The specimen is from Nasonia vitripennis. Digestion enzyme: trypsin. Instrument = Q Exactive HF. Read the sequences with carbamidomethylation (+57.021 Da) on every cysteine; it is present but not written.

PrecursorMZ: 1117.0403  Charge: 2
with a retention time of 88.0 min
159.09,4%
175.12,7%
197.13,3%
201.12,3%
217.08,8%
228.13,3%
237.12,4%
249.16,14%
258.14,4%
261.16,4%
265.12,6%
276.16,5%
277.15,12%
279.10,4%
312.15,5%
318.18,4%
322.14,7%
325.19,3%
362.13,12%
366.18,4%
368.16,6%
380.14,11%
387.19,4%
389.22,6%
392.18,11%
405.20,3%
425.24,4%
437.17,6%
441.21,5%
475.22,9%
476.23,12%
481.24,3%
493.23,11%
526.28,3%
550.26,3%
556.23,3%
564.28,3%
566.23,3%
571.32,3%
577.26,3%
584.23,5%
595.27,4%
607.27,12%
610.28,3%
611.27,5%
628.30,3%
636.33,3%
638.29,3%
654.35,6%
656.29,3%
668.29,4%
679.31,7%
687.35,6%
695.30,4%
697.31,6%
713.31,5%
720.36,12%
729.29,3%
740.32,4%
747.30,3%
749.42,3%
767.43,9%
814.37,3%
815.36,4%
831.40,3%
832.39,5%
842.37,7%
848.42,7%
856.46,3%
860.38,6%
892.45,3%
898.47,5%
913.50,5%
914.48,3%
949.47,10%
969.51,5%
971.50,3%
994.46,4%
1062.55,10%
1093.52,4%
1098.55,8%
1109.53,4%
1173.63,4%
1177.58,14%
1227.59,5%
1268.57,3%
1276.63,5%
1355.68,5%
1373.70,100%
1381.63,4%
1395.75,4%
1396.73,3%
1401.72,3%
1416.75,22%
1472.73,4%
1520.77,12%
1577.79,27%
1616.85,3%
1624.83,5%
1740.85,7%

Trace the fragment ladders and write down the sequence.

Taking the precursor at m/z 1117.0403 with its charge of 2+, we get a neutral mass of 2232.066 Da.

With water plus a proton (19.018) as the starting point, the y ladder from the C-terminus reads:
y2 276.16: +257.14 = maybe E + K, or R + T; order not shown
y3 405.20: +129.04 = E
y4 476.23: +71.03 = A
y5 607.27: +131.04 = M
y6 720.36: +113.09 = L/I
y7 848.42: +128.06 = Q
y8 949.47: +101.05 = T
y9 1062.55: +113.08 = L/I
y10 1177.58: +115.03 = D
y12 1373.70: +196.12 = maybe P + V; order not shown
y13 1520.77: +147.07 = F
y14 1577.79: +57.02 = G
y15 1740.85: +163.06 = Y
Interval from the last y ion to the full peptide (MH+): 492.22 = an unresolved gap

b ladder, starting at 1.007 for a proton, read from the N-terminus:
b2 277.15: +276.14 = maybe L/I + Y; order not shown
b3 392.18: +115.03 = D
b4 493.23: +101.05 = T
b5 656.29: +163.06 = Y
b6 713.31: +57.02 = G
b7 860.38: +147.07 = F

Combined: [276.14 Da]DTYGF[196.12 Da]DLTQLMAE[257.14 Da]. These steps give only the mass of each gap. Each L may be isoleucine.

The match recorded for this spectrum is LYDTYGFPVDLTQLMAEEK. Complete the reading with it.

276.14: LY, 276.147 by calculation
196.12: PV, 196.121 by calculation
257.14: EK, 257.138 by calculation
Its calculated mass is 2232.066 Da, and the precursor gives 2232.066.

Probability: 99%
Annotation: 197.13 int. PV; 217.08 int. DT; 237.12 int. TY-CO; 249.16 a2; 258.14 y2-H2O; 265.12 int. TY; 276.16 y2; 277.15 b2; 279.10 int. YD; 312.15 int. PVD; 322.14 int. TYG; 362.13 int. YDT-H2O; 368.16 int. YGF; 380.14 int. YDT; 387.19 y3-H2O; 392.18 b3; 405.20 y3; 425.24 int. PVDL; 437.17 int. DTYG; 475.22 b4-H2O; 476.23 y4; 493.23 b4; 526.28 int. PVDLT; 607.27 y5; 628.30 a5; 638.29 b5-H2O; 654.35 int. PVDLTQ; 656.29 b5; 687.35 y12++; 695.30 b6-H2O; 713.31 b6; 720.36 y6; 831.40 y7-NH3; 832.39 a7; 842.37 b7-H2O; 848.42 y7; 860.38 b7; 949.47 y8; 1062.55 y9; 1177.58 y10; 1355.68 y12-H2O; 1373.70 y12; 1520.77 y13; 1577.79 y14; 1740.85 y15